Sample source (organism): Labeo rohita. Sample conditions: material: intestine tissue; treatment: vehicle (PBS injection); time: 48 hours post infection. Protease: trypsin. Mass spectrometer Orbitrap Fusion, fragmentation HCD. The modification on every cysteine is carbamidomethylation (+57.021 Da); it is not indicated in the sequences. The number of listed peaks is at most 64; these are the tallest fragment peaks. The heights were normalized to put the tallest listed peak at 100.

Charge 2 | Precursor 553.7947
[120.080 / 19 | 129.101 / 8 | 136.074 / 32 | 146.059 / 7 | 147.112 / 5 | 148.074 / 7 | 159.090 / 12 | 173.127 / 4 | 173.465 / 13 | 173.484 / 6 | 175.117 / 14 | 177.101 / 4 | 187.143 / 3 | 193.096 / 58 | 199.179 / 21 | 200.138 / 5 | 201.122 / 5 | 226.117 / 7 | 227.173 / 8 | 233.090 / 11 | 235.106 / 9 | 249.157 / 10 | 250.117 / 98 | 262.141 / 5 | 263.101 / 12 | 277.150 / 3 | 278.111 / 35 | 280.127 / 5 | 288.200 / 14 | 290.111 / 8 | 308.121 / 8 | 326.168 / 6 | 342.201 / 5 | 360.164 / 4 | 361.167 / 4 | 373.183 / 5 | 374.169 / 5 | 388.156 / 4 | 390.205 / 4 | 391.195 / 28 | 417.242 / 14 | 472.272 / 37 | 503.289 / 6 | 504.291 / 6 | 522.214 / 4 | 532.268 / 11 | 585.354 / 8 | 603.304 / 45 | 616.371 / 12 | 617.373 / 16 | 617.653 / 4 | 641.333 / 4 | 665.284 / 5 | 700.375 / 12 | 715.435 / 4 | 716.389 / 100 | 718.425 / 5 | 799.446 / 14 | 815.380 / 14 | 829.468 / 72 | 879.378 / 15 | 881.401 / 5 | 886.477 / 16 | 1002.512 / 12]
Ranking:
  NYILADELR [99%]
Mods: none
Elemental formula: C49H79N13O16
Theoretical neutral mass: 1105.5768 Da
Bonds covered: 7 of 8
Protein match: Alpha-actinin-1 (H4Q32_009431, A0ABQ8M520)
Species: Labeo rohita
Neutral mass: 1105.575 Da
Marked peaks:
mz,ion
716.389,y6
250.117,a2
829.468,y7
603.304,y5
278.111,b2
136.074,Y immonium
391.195,b3
199.179,int. IL-28
288.200,y2
417.242,y3
175.117,y1
532.268,y4
249.157,int. YI-28
227.173,int. IL
374.169,b3-17
373.183,b3-18
277.150,int. YI